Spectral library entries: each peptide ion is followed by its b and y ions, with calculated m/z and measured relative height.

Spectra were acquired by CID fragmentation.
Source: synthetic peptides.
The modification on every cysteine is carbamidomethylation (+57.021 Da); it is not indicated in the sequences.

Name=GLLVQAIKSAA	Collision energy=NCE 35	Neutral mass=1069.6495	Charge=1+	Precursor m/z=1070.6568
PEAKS
376.22: 3 (y4)
383.27: 3 (b4)
489.30: 5 (y5)
511.32: 3 (b5)
560.34: 5 (y6)
582.36: 21 (b6)
688.40: 4 (y7)
695.45: 58 (b7)
787.47: 3 (y8)
823.54: 7 (b8)
900.55: 3 (y9)
910.57: 59 (b9)
981.61: 100 (b10)

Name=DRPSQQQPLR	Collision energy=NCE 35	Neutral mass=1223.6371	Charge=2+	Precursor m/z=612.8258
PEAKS
175.12: 1 (y1)
272.14: 3 (b2)
288.20: 1 (y2)
356.67: 1 (b6 2+)
369.19: 1 (b3)
385.22: 3 (y6 2+)
385.26: 3 (y3)
420.70: 1 (b7 2+)
428.74: 1 (y7 2+)
456.22: 1 (b4)
469.23: 1 (b8 2+)
477.26: 5 (y8 2+)
513.31: 1 (y4)
525.77: 2 (b9 2+)
555.31: 100 (y9 2+)
584.28: 1 (b5)
641.37: 2 (y5)
712.34: 1 (b6)
769.43: 1 (y6)
840.40: 6 (b7)
856.46: 2 (y7)
937.45: 1 (b8)
953.52: 17 (y8)
1050.53: 4 (b9)

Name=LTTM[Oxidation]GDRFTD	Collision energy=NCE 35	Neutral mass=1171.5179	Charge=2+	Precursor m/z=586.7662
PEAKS
215.14: 9 (b2)
235.09: 17 (y2)
316.19: 2 (b3)
327.15: 1 (y5 2+)
382.16: 10 (y3)
396.19: 1 (b7 2+)
429.18: 6 (y7 2+)
463.22: 13 (b4)
469.72: 12 (b8 2+)
479.70: 100 (y8 2+)
520.24: 65 (b5)
520.25: 65 (b9 2+)
530.22: 23 (y9 2+)
538.26: 17 (y4)
635.27: 8 (b6)
653.29: 11 (y5)
710.31: 58 (y6)
791.37: 23 (b7)
857.35: 34 (y7)
938.44: 34 (b8)
958.39: 57 (y8)
1039.49: 3 (b9)
1059.44: 7 (y9)

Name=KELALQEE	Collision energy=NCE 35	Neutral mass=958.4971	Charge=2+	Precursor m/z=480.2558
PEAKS
148.06: 13 (y1)
258.14: 7 (b2)
277.10: 24 (y2)
278.18: 3 (b5 2+)
342.21: 3 (b6 2+)
371.23: 33 (b3)
405.16: 56 (y3)
406.73: 20 (b7 2+)
442.27: 39 (b4)
518.25: 27 (y4)
555.35: 100 (b5)
589.28: 24 (y5)
683.41: 82 (b6)
702.37: 8 (y6)
812.45: 51 (b7)
831.41: 1 (y7)

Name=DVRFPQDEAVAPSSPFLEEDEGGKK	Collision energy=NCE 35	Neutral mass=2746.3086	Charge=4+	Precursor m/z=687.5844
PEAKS
195.13: 1 (y4 2+)
211.78: 1 (y6 3+)
215.10: 1 (b2)
254.79: 1 (y7 3+)
275.21: 1 (y2)
308.17: 1 (b5 2+)
317.16: 1 (y6 2+)
332.23: 1 (y3)
335.50: 1 (y9 3+)
371.20: 2 (b3)
372.20: 2 (b6 2+)
384.52: 1 (y10 3+)
389.25: 1 (y4)
416.88: 1 (y11 3+)
429.71: 2 (b7 2+)
446.21: 1 (y8 2+)
474.90: 1 (y13 3+)
494.23: 7 (b8 2+)
507.25: 16 (y14 3+)
518.27: 2 (b4)
518.29: 2 (y5)
529.75: 29 (b9 2+)
530.93: 7 (y15 3+)
576.28: 1 (y10 2+)
579.28: 20 (b10 2+)
587.63: 3 (y17 3+)
614.80: 47 (b11 2+)
615.32: 47 (b5)
624.81: 3 (y11 2+)
633.32: 3 (y6)
663.33: 3 (b12 2+)
668.33: 5 (y12 2+)
668.98: 3 (y19 3+)
706.84: 3 (b13 2+)
711.67: 4 (y20 3+)
711.84: 4 (y13 2+)
743.38: 4 (b6)
744.02: 4 (y21 3+)
750.36: 2 (b14 2+)
760.37: 100 (y14 2+)
762.36: 3 (y7)
793.04: 6 (y22 3+)
795.89: 35 (y15 2+)
798.89: 1 (b15 2+)
845.08: 4 (y23 3+)
845.42: 44 (y16 2+)
858.41: 5 (b7)
867.74: 5 (b24 3+)
872.42: 5 (b16 2+)
880.94: 20 (y17 2+)
891.41: 2 (y8)
928.96: 1 (b17 2+)
945.46: 3 (y18 2+)
987.45: 2 (b8)
993.48: 1 (b18 2+)
1002.97: 4 (y19 2+)
1004.49: 1 (y9)
1058.49: 6 (b9)
1115.52: 1 (b20 2+)
1115.53: 1 (y21 2+)
1157.56: 1 (b10)
1189.06: 1 (y22 2+)
1208.55: 1 (b22 2+)
1228.60: 2 (b11)
1237.06: 1 (b23 2+)
1325.65: 1 (b12)
1335.64: 1 (y12)
1590.76: 1 (y15)

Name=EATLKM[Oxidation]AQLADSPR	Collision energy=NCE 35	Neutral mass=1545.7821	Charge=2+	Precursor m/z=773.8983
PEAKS
272.17: 10 (y2)
302.13: 9 (b3)
359.20: 100 (y3)
381.20: 1 (b7 2+)
415.22: 9 (b4)
429.23: 2 (y8 2+)
445.23: 2 (b8 2+)
474.23: 21 (y4)
502.75: 3 (y9 2+)
537.29: 3 (b10 2+)
543.31: 7 (b5)
545.27: 40 (y5)
566.79: 35 (y10 2+)
623.33: 21 (y11 2+)
638.32: 1 (b12 2+)
658.35: 33 (y6)
673.86: 47 (y12 2+)
686.84: 5 (b13 2+)
690.35: 15 (b6)
709.38: 53 (y13 2+)
761.39: 12 (b7)
786.41: 24 (y7)
857.45: 64 (y8)
889.44: 7 (b8)
1002.53: 14 (b9)
1004.48: 97 (y9)
1073.57: 8 (b10)
1132.58: 33 (y10)
1188.59: 75 (b11)
1245.66: 3 (y11)
1275.62: 6 (b12)
1346.71: 2 (y12)
1372.68: 3 (b13)
1417.75: 2 (y13)

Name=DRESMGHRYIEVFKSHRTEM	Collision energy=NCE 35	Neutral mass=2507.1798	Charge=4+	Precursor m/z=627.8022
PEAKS
201.09: 1 (b3 2+)
225.11: 1 (y5 3+)
254.12: 1 (y6 3+)
271.78: 1 (b7 3+)
272.14: 1 (b2)
279.10: 2 (y2)
310.13: 1 (b5 2+)
337.16: 6 (y5 2+)
338.64: 1 (b6 2+)
345.84: 1 (y8 3+)
378.17: 1 (b9 3+)
380.15: 2 (y3)
380.67: 20 (y6 2+)
401.18: 3 (b3)
407.17: 2 (b7 2+)
415.86: 2 (b10 3+)
444.72: 13 (y7 2+)
458.88: 10 (b11 3+)
485.22: 5 (b8 2+)
488.21: 6 (b4)
491.90: 7 (b12 3+)
518.26: 11 (y8 2+)
536.25: 15 (y4)
566.75: 15 (b9 2+)
567.79: 31 (y9 2+)
583.62: 15 (b14 3+)
611.65: 22 (y14 3+)
612.63: 20 (b15 3+)
619.25: 26 (b5)
630.65: 4 (y15 3+)
658.32: 3 (b16 3+)
673.31: 36 (y5)
674.33: 14 (y16 3+)
676.27: 3 (b6)
687.81: 93 (b11 2+)
688.85: 27 (y11 2+)
703.34: 7 (y17 3+)
710.35: 10 (b17 3+)
737.35: 61 (b12 2+)
746.36: 11 (y18 3+)
760.34: 84 (y6)
770.38: 7 (y12 2+)
787.05: 15 (b19 3+)
798.39: 11 (y19 3+)
810.88: 100 (b13 2+)
813.33: 4 (b7)
848.44: 2 (y13 2+)
874.93: 56 (b14 2+)
888.44: 21 (y7)
918.45: 2 (b15 2+)
945.48: 1 (y15 2+)
969.43: 1 (b8)
1035.50: 3 (y8)
1054.51: 1 (y17 2+)
1115.55: 1 (b18 2+)
1119.03: 1 (y18 2+)
1132.50: 1 (b9)
1134.57: 1 (y9)
1197.08: 1 (y19 2+)
1245.58: 1 (b10)
1263.61: 1 (y10)
1374.62: 1 (b11)
1473.69: 1 (b12)

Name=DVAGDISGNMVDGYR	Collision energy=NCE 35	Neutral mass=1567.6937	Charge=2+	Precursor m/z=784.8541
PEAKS
286.14: 4 (b3)
338.18: 3 (y2)
343.16: 4 (b4)
395.20: 20 (y3)
456.21: 3 (y8 2+)
458.19: 15 (b5)
499.72: 2 (y9 2+)
510.23: 34 (y4)
556.26: 5 (y10 2+)
571.27: 31 (b6)
609.30: 20 (y5)
613.78: 13 (y11 2+)
642.29: 11 (y12 2+)
658.30: 24 (b7)
677.81: 39 (y13 2+)
715.33: 7 (b8)
727.34: 38 (y14 2+)
740.34: 25 (y6)
829.37: 8 (b9)
854.38: 15 (y7)
911.40: 54 (y8)
960.41: 13 (b10)
998.44: 100 (y9)
1059.48: 18 (b11)
1111.52: 22 (y10)
1174.50: 11 (b12)
1226.55: 7 (y11)
1231.53: 1 (b13)
1283.57: 11 (y12)
1354.61: 4 (y13)
1394.59: 12 (b14)
1453.67: 1 (y14)

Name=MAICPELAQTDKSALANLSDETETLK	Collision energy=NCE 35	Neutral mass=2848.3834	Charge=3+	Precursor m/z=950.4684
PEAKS
296.17: 1 (y5 2+)
316.17: 3 (b3)
361.24: 2 (y3)
418.21: 1 (y7 2+)
476.20: 6 (b4)
490.29: 3 (y4)
518.26: 1 (y9 2+)
573.25: 1 (b5)
575.29: 1 (y10 2+)
591.33: 3 (y5)
667.35: 2 (y12 2+)
679.83: 2 (b12 2+)
702.29: 6 (b6)
720.38: 6 (y6)
723.34: 1 (b13 2+)
746.38: 2 (y14 2+)
758.86: 12 (b14 2+)
810.43: 5 (y15 2+)
815.38: 19 (b7)
815.40: 19 (b15 2+)
835.40: 18 (y7)
850.92: 14 (b16 2+)
867.94: 4 (y16 2+)
886.42: 12 (b8)
907.94: 20 (b17 2+)
918.47: 15 (y17 2+)
922.44: 70 (y8)
964.48: 17 (b18 2+)
982.49: 3 (y18 2+)
1008.00: 8 (b19 2+)
1014.47: 6 (b9)
1018.01: 7 (y19 2+)
1035.52: 15 (y9)
1065.51: 5 (b20 2+)
1074.56: 3 (y20 2+)
1115.52: 4 (b10)
1130.04: 5 (b21 2+)
1139.08: 5 (y21 2+)
1149.56: 25 (y10)
1180.56: 10 (b22 2+)
1187.60: 100 (y22 2+)
1220.60: 19 (y11)
1230.55: 3 (b11)
1245.08: 4 (b23 2+)
1267.62: 44 (y23 2+)
1295.60: 6 (b24 2+)
1324.16: 14 (y24 2+)
1333.68: 8 (y12)
1352.15: 4 (b25 2+)
1358.64: 1 (b12)
1359.68: 4 (y25 2+)
1404.72: 2 (y13)
1445.68: 1 (b13)
1491.75: 1 (y14)
1516.71: 2 (b14)
1619.85: 1 (y15)
1629.80: 2 (b15)
1700.83: 1 (b16)
1734.88: 1 (y16)
1814.88: 1 (b17)
1835.92: 1 (y17)
1927.96: 1 (b18)

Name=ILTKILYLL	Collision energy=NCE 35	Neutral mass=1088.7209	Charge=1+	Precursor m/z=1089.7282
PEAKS
328.22: 1 (b3)
456.32: 4 (b4)
521.33: 1 (y4)
569.40: 10 (b5)
634.42: 1 (y5)
682.49: 16 (b6)
762.51: 2 (y6)
845.55: 48 (b7)
863.56: 3 (y7)
958.63: 100 (b8)
976.64: 2 (y8)

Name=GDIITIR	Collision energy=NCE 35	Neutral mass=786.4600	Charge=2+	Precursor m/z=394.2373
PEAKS
173.06: 5 (b2)
175.12: 20 (y1)
251.67: 1 (y4 2+)
286.14: 56 (b3)
288.20: 12 (y2)
308.21: 56 (y5 2+)
365.73: 1 (y6 2+)
389.25: 31 (y3)
399.22: 13 (b4)
500.27: 9 (b5)
502.33: 100 (y4)
613.36: 3 (b6)
615.42: 15 (y5)
730.45: 1 (y6)

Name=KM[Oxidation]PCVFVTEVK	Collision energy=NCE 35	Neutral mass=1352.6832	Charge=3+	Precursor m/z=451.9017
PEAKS
138.57: 1 (b2 2+)
147.11: 7 (y1)
187.10: 5 (b3 2+)
188.12: 1 (y3 2+)
238.64: 1 (y4 2+)
246.18: 6 (y2)
267.11: 7 (b4 2+)
276.14: 3 (b2)
288.17: 57 (y5 2+)
316.65: 34 (b5 2+)
361.71: 67 (y6 2+)
373.19: 5 (b3)
375.22: 9 (y3)
390.18: 85 (b6 2+)
411.24: 4 (y7 2+)
439.72: 47 (b7 2+)
476.27: 63 (y4)
490.24: 10 (b8 2+)
491.26: 2 (y8 2+)
533.22: 35 (b4)
539.78: 4 (y9 2+)
554.76: 9 (b9 2+)
575.34: 100 (y5)
604.30: 15 (b10 2+)
613.30: 12 (y10 2+)
632.29: 82 (b5)
722.41: 56 (y6)
779.36: 13 (b6)
821.48: 3 (y7)
878.43: 1 (b7)
981.51: 1 (y8)

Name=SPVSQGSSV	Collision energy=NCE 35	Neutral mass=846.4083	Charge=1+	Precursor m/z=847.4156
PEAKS
284.16: 9 (b3)
292.15: 1 (y3)
349.17: 6 (y4)
371.19: 7 (b4)
477.23: 30 (y5)
499.25: 46 (b5)
556.27: 24 (b6)
564.26: 100 (y6)
643.30: 37 (b7)
663.33: 69 (y7)
730.34: 39 (b8)
760.38: 23 (y8)

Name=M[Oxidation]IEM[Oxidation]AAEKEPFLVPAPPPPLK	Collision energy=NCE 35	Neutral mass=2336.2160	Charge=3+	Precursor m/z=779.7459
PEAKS
227.65: 1 (y4 2+)
260.20: 1 (y2)
261.13: 1 (b2)
276.18: 1 (y5 2+)
324.71: 2 (y6 2+)
357.25: 1 (y3)
360.23: 1 (y7 2+)
408.75: 6 (y8 2+)
454.30: 1 (y4)
458.29: 1 (y9 2+)
468.71: 1 (b8 2+)
533.23: 1 (b9 2+)
537.20: 1 (b4)
551.36: 1 (y5)
581.76: 1 (b10 2+)
588.36: 1 (y11 2+)
608.24: 1 (b5)
648.41: 8 (y6)
679.28: 2 (b6)
711.84: 18 (b12 2+)
719.45: 2 (y7)
761.37: 100 (b13 2+)
765.46: 1 (y14 2+)
808.32: 2 (b7)
809.90: 2 (b14 2+)
816.50: 56 (y8)
845.41: 5 (b15 2+)
893.94: 1 (b16 2+)
915.57: 5 (y9)
936.42: 1 (b8)
942.47: 1 (b17 2+)
974.53: 1 (y18 2+)
1028.65: 1 (y10)
1039.06: 1 (y19 2+)
1039.52: 1 (b19 2+)
1065.46: 2 (b9)
1096.06: 1 (b20 2+)
1162.51: 1 (b10)
1175.72: 1 (y11)
1272.77: 1 (y12)
1309.58: 1 (b11)
1422.66: 1 (b12)
1521.73: 4 (b13)
1529.91: 1 (y14)
1618.79: 1 (b14)
1980.98: 1 (b18)